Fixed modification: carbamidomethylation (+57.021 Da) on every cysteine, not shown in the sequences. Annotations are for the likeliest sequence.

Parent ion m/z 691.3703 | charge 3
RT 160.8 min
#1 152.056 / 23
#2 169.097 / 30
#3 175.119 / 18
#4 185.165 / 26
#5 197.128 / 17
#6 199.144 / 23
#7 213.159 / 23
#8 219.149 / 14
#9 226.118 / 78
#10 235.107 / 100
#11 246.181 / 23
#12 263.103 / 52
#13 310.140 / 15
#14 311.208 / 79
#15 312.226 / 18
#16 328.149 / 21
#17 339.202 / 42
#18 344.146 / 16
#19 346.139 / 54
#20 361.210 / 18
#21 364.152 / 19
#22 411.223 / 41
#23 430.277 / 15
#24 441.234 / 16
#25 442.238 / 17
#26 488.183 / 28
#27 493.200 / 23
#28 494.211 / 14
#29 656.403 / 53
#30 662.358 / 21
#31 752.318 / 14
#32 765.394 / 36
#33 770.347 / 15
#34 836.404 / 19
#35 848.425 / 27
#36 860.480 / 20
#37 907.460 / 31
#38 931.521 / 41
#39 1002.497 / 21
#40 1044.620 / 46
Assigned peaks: 175.119 (y1+); 430.277 (y4+); 662.358 (y6+); 848.425 (y8+); 199.144 (b2+); 312.226 (b3+)
Best candidate: VVLVLDDILDEGETMAAIR - 90%
Error: +0.9 ppm
Protein: Hypoxanthine phosphoribosyltransferase (hpt, Q1LIQ9)
Residues: 100-118
Organism: Cupriavidus metallidurans
Measured neutral mass: 2071.089 Da

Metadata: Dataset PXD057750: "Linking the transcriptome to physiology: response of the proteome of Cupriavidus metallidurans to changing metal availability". The sample was sourced from Cupriavidus metallidurans CH34. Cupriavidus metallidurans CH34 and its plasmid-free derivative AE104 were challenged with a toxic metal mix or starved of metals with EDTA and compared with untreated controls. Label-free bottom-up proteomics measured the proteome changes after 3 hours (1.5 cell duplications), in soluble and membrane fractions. Sample details: medium: Tris-buffered mineral salt medium with sodium gluconate. Digest: trypsin. For these measurements the instrument was Orbitrap Exploris 480 and fragmentation was done by HCD.